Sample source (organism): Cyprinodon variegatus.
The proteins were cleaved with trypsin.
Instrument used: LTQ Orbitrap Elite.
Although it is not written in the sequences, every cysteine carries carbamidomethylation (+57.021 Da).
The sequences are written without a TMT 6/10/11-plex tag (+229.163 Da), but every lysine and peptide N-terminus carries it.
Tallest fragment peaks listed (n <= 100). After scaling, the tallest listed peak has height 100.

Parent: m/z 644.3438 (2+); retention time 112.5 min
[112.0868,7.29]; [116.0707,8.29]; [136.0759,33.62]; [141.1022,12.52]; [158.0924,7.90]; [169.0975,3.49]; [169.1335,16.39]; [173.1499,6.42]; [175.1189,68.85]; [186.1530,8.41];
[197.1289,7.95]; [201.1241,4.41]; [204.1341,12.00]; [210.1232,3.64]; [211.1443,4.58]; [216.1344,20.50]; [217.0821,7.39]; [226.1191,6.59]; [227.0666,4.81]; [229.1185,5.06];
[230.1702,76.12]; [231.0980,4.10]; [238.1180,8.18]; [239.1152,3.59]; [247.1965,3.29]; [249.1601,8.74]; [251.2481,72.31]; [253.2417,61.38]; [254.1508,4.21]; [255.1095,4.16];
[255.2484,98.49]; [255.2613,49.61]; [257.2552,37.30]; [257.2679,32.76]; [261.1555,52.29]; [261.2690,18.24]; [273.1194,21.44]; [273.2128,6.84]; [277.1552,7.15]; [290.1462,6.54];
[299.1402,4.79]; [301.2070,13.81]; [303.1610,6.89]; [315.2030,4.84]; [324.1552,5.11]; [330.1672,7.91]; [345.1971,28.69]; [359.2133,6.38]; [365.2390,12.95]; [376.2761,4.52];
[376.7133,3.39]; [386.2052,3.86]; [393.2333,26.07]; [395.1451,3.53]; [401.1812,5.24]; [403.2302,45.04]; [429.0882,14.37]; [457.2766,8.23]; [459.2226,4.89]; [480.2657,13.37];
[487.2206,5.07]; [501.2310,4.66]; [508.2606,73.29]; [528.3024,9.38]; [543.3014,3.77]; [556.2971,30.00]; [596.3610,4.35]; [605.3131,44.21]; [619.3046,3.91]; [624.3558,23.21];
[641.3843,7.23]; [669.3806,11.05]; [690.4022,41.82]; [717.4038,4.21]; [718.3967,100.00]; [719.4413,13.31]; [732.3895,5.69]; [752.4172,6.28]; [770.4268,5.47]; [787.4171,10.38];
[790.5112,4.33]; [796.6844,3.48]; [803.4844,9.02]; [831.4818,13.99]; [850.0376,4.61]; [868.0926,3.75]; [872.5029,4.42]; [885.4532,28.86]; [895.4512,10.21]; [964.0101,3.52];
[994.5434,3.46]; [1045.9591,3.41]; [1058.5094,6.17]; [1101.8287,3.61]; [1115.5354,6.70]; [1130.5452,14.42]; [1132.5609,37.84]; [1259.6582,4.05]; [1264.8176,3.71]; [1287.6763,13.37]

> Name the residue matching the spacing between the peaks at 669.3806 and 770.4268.
Peak-to-peak difference 101.0462; matches threonine (T), residue mass 101.0477.

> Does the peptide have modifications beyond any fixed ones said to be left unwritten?
No, none to report.

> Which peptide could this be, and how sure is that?
1. YYLTDLDR | 99%

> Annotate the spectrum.
immonium R-NH3 = 112.0868, immonium Y = 136.0759, y1-NH3 = 158.0924, y1 = 175.1189, tag ion = 230.1702, y2-NH3 = 273.1194, y2 = 290.1462, internal-LTD = 330.1672, a1 = 365.2390, y3-NH3 = 386.2052, b1 = 393.2333, y3 = 403.2302, y4-NH3 = 501.2310, a2 = 528.3024, b2 = 556.2971, y5 = 619.3046, a3 = 641.3843, b3 = 669.3806, y6 = 732.3895, b4-H2O = 752.4172, b4 = 770.4268, b5 = 885.4532, y7 = 895.4512, precursor = 1287.6763

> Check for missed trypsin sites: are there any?
No, none.

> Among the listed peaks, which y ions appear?
y1, y2, y3, y5, y6 and y7.